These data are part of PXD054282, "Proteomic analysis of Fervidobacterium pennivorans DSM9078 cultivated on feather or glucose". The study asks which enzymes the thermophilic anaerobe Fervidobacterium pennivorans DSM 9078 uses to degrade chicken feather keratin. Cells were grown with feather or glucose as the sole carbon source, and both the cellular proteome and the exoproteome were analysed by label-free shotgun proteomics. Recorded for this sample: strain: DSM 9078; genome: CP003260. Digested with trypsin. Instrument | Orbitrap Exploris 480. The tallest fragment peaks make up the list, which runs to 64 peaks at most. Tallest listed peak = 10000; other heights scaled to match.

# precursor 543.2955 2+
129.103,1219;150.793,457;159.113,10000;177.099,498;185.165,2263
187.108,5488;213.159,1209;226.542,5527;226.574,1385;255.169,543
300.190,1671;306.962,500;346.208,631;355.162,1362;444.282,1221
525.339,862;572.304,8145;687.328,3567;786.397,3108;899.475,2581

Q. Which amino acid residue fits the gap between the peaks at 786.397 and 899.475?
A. For a gap of 113.078, the match is leucine or isoleucine (L/I), with residue mass 113.084.

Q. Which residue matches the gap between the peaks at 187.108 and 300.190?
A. For a gap of 113.082, the match is leucine or isoleucine (L/I), with residue mass 113.084.

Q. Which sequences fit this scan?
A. SVLVDPEQAK
Confidence in the match: 99%

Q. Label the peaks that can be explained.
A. 159.113 [a2], 572.304 [y5], 187.108 [b2], 687.328 [y6], 786.397 [y7], 899.475 [y8], 185.165 [internal VL-28], 300.190 [b3], 355.162 [internal PEQ], 129.103 [y1-18], 213.159 [internal VL], 346.208 [y3]

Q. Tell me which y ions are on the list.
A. y3, y5, y6, y7 and y8.

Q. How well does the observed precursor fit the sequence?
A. From the calculated m/z, 543.2955, an error of 0.0 ppm follows.

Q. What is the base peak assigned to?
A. m/z 159.113 is a2: the first 2 residues (SV), charge 1+, minus CO.

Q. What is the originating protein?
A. Fructose-1,6-bisphosphate aldolase, class II (Ferpe_0489, H9UAT4), residues 156 to 165.